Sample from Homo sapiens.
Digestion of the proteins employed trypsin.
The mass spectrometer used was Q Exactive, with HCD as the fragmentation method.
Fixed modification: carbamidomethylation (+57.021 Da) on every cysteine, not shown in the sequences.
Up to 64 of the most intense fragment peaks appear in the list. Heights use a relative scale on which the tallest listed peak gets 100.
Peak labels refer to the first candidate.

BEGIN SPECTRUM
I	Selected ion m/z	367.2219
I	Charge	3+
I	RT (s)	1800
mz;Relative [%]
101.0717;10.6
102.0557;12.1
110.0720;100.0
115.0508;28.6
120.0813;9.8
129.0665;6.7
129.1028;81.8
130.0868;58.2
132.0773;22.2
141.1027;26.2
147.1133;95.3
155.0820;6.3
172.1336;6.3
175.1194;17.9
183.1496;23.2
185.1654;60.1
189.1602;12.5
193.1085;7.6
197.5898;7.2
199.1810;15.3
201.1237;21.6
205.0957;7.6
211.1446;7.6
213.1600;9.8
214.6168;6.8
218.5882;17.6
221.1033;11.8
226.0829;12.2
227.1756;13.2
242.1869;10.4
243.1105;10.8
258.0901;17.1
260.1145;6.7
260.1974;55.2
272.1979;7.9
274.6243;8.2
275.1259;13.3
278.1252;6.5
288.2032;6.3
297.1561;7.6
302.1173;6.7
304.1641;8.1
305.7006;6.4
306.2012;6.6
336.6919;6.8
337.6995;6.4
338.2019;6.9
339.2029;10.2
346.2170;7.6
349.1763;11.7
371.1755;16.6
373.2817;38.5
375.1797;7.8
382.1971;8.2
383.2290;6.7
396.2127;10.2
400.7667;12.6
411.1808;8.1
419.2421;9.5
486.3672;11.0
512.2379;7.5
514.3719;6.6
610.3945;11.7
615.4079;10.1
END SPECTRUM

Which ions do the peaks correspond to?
{"147.11": "y1", "260.20": "y2", "373.28": "y3", "486.37": "y4", "615.41": "y5", "243.11": "b2", "129.10": "y1-H2O", "130.09": "y1-NH3", "242.19": "y2-H2O", "226.08": "b2-NH3", "101.07": "Imm-Q", "102.06": "Imm-E"}

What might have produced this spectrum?
NQK[GG]EILLK
Chance of being right: 0.99

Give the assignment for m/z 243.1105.
The peak at m/z 243.1105 comes from b2, that is, the first 2 residues (NQ), charge 1+.

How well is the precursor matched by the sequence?
The calculated m/z comes out at 367.2205, for an error of +3.8 ppm.

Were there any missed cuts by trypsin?
Missed cleavages: none.